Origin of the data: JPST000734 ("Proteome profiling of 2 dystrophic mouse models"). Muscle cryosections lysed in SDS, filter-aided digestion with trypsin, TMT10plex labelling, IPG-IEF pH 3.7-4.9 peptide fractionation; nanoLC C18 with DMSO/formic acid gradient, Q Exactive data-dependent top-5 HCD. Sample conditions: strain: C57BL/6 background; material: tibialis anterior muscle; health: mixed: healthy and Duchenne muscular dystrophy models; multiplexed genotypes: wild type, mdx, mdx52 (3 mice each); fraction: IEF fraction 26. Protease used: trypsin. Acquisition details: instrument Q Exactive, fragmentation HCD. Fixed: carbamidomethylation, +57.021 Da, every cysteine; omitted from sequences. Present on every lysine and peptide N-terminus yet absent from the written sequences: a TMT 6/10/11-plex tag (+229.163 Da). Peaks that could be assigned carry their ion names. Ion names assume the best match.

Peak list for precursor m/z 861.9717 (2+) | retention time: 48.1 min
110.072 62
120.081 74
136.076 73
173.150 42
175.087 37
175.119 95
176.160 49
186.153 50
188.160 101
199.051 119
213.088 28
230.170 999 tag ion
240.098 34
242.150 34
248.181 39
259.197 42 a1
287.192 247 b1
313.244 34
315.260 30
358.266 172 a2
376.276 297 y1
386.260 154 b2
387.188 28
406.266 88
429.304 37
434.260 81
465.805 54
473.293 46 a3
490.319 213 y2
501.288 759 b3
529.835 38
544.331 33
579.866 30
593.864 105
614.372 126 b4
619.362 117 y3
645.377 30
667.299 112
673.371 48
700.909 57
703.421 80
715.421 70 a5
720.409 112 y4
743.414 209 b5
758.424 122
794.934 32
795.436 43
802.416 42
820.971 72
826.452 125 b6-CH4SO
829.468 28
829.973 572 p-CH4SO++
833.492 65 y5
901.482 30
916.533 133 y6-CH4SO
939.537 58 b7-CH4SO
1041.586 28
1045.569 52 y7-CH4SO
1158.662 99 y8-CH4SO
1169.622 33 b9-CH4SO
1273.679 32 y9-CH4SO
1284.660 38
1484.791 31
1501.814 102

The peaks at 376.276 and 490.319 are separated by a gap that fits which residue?
The spacing comes out at 114.043. That corresponds to asparagine (N), residue mass 114.043.

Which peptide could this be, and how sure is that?
GVDLEM[Oxidation]LTENK (99%)

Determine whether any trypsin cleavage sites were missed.
Zero.